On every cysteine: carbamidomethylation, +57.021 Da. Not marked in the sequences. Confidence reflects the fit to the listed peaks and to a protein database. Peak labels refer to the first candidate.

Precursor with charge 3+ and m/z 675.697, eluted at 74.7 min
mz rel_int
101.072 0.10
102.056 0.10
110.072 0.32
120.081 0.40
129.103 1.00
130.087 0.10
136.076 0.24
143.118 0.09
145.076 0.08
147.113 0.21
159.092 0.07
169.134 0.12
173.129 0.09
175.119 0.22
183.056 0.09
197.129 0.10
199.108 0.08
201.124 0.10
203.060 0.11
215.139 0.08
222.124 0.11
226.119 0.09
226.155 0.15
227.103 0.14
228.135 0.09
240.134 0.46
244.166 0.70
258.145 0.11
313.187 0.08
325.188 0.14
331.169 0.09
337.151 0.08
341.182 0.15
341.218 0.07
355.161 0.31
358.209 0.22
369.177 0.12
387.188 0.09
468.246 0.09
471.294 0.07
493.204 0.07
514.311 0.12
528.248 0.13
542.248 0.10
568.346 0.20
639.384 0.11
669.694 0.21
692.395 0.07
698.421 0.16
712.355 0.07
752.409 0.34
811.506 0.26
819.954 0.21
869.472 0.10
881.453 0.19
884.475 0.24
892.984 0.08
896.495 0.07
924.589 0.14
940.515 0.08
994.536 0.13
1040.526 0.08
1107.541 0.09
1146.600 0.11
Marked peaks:
ion	m/z
y1	147.113
y2	244.166
y3	358.209
y4	471.294
y6	698.421
y7	811.506
y8	924.589
y15++	819.954
y16++	884.475
b2	258.145
b3	387.188
y1-H2O	129.103
y1-NH3	130.087
y2-H2O	226.155
y3-NH3	341.182
b2-H2O	240.134
b3-H2O	369.177
b10-H2O++	542.248
b13-H2O++	712.355
a1	102.056
precursor-H2O+++	669.694
internal IN	228.135
internal LNP	325.188
internal LIN	341.218
immonium Q	101.072
immonium H	110.072
immonium F	120.081
Match: EKEGAQFSSHLINLLNPK
Est. probability: 99%
Not ruled out: none
Elemental formula: C90H145N25O28
Calculated mass: 2024.0691 Da
Protein match: Phospholipase A-2-activating protein (PLAA, Q9Y263)
Protein positions: 633-650
Measured neutral mass: 2024.069 Da
Order not fixed by the main ion series: E1-K2, G4-H10, N13-L14

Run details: In terms of species, the sample is from Homo sapiens. Recorded for this sample: material: bladder tissue; method: LC-MS/MS, Q Exactive HF. Fragmentation technique: HCD.